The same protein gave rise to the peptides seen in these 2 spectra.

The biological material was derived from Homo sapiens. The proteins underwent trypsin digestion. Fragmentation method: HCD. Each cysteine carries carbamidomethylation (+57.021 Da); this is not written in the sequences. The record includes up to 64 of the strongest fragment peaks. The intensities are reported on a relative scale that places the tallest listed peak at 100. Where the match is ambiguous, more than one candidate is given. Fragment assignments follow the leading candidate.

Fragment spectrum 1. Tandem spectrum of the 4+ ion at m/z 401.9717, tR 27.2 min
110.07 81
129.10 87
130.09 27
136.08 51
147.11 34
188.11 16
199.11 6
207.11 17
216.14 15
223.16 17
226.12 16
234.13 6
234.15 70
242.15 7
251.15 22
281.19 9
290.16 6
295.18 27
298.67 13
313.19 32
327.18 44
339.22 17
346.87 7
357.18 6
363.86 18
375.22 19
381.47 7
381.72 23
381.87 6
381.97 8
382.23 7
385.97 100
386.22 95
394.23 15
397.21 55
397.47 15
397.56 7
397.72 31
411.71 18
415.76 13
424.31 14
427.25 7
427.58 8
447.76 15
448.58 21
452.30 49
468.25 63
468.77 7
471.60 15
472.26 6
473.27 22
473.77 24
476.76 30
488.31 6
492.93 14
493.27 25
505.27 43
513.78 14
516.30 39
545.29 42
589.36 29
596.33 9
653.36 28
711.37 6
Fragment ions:
147.11,y1 +K
234.15,y2 +S
397.21,y3 +Y
199.11,y3++
468.25,y4 +A
298.67,y5++ +K
711.37,y6 +D
476.76,y8++ +IQ
545.29,y9++ +H
363.86,y9+++
516.30,b4
653.36,b5 +H
327.18,b5++
447.76,b7++ +IQ
505.27,b8++ +D
129.10,y1-H2O
130.09,y1-NH3
216.14,y2-H2O
290.16,y5-NH3++
411.71,y7-NH3++
339.22,b3-CH4SO
452.30,b4-CH4SO
589.36,b5-CH4SO
375.22,a3
488.31,a4
385.97,precursor-CH4SO++++
397.47,precursor-H2O++++
397.72,precursor-NH3++++
223.16,internal-LH-CO
242.15,internal-IQ
251.15,internal-LH
357.18,internal-IQD
110.07,immonium H
136.08,immonium Y
386.22,precursor-CH4SO++++ M+1
Suggested sequence: RM[Oxidation]VLHIQDKAYSK
Estimated confidence: 99%

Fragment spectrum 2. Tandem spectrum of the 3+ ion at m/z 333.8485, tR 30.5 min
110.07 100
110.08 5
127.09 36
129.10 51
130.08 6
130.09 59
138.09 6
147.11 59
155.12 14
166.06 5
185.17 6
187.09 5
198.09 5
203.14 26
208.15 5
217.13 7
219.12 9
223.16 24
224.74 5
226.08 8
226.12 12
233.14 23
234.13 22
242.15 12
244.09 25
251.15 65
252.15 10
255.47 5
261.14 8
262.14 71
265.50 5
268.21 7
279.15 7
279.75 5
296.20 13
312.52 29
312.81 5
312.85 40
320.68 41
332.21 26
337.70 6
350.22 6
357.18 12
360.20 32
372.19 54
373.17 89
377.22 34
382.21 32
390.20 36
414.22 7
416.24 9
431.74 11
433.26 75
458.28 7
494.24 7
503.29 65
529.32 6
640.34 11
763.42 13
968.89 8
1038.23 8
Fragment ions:
147.11,y1 +K
262.14,y2 +D
390.20,y3 +Q
503.29,y4 +I
252.15,y4++
640.34,y5 +H
320.68,y5++
377.22,y6++ +L
129.10,y1-H2O
130.09,y1-NH3
372.19,y3-H2O
373.17,y3-NH3
187.09,y3-NH3++
296.20,b3-CH4SO
433.26,b4-CH4SO
219.12,a2
312.52,precursor-CH4SO+++
223.16,internal-LH-CO
242.15,internal-IQ
244.09,internal-QD
251.15,internal-LH
494.24,internal-HIQD
110.07,immonium H
Suggested sequence: M[Oxidation]VLHIQDK
Estimated confidence: 99%

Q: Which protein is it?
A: tRNA wybutosine-synthesizing protein 5 (TYW5, A2RUC4).

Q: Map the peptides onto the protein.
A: RMVLHIQDKAYSK (300-312), MVLHIQDK (301-308).

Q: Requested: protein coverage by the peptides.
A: The protein has 315 residues and they cover 13 of them (4%).